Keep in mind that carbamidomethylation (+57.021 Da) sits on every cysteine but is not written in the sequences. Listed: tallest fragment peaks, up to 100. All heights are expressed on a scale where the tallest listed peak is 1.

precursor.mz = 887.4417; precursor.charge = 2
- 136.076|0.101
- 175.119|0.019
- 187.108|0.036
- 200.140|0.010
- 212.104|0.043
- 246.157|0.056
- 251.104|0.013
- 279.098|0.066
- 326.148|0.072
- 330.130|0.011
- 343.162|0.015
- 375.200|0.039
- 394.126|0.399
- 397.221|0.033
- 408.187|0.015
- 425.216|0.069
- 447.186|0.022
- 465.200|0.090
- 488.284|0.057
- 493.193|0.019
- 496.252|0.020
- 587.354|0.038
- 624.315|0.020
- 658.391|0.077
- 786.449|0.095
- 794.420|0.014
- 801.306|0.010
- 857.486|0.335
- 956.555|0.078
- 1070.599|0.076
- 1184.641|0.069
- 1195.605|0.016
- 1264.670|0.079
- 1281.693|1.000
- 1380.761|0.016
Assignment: YDDVPNNVAQAVIEAR, probability 99%
Theoretical neutral mass: 1772.8693 Da; Mass error: -0.3 ppm; Matched intensity: 95%; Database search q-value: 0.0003; Source protein: Elongation factor G (fusA, A0A7H8UC82); Protein positions: 687-702; Neutral mass: 1772.869 Da
Peak assignments:
136.076  immonium Y
175.119  y1
212.104  PN internal
246.157  y2
251.104  a2
279.098  b2
326.148  PNN internal
330.130  DDV internal
375.200  y3
394.126  b3
425.216  VPNN internal
465.200  a4
488.284  y4
493.193  b4
496.252  PNNVA internal
587.354  y5
624.315  PNNVAQ internal
658.391  y6
786.449  y7
801.306  b7-NH3
857.486  y8
956.555  y9
1070.599  y10
1184.641  y11
1264.670  y12-NH3
1281.693  y12
1380.761  y13

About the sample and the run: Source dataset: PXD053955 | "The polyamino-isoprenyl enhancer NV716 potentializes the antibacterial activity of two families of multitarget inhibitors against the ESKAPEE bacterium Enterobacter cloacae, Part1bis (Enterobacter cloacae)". Species: Enterobacter cloacae. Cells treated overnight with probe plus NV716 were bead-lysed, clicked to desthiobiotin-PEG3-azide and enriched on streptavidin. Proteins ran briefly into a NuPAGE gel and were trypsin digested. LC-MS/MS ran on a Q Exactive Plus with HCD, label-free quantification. Conditions of this sample: strain: ATCC 23355; material: cell lysate; extract: streptavidin enrichment of click-labelled proteins. Proteolytic enzyme: trypsin. Instrument used: Q Exactive Plus. Note that fragments of known charge are reported as if singly charged.